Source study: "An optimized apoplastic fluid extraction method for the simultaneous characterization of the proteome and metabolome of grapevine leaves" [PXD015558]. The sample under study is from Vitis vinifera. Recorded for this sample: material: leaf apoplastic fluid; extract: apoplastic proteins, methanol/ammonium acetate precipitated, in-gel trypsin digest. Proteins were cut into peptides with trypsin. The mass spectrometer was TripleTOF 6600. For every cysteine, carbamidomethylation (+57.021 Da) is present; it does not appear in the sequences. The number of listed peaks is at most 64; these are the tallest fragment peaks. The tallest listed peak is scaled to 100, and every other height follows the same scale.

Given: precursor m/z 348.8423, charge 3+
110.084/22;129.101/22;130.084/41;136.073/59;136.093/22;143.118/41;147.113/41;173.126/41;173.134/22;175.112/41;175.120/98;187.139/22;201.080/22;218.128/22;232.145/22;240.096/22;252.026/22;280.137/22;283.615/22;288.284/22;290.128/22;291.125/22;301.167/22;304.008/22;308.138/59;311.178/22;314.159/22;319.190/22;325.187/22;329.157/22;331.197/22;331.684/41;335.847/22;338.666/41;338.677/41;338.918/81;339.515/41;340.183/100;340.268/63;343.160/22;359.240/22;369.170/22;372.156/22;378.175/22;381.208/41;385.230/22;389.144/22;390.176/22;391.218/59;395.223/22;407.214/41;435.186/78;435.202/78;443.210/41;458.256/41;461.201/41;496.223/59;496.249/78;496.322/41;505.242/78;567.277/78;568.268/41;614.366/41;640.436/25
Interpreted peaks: 147.113 = y(1), 381.208 = y(3), 496.249 = y(4), 567.277 = y(5), 308.138 = b(2), 407.214 = b(3), 129.101 = y(1)-H2O, 130.084 = y(1)-NH3, 290.128 = b(2)-H2O, 390.176 = b(3)-NH3, 461.201 = b(4)-NH3, 280.137 = a(2), 343.160 = parent-NH3+++, 136.073 = immonium Y
Match: (+42.01)-QHVAADYAK
Confidence: probable, 85%
Formula: C46H69N13O15
Theoretical neutral mass: 1043.5036 Da
Precursor error: +1.4 ppm
Backbone bonds with an ion: 6 of 8
Order not fixed by the main ion series: Q1-H2, Y7-A8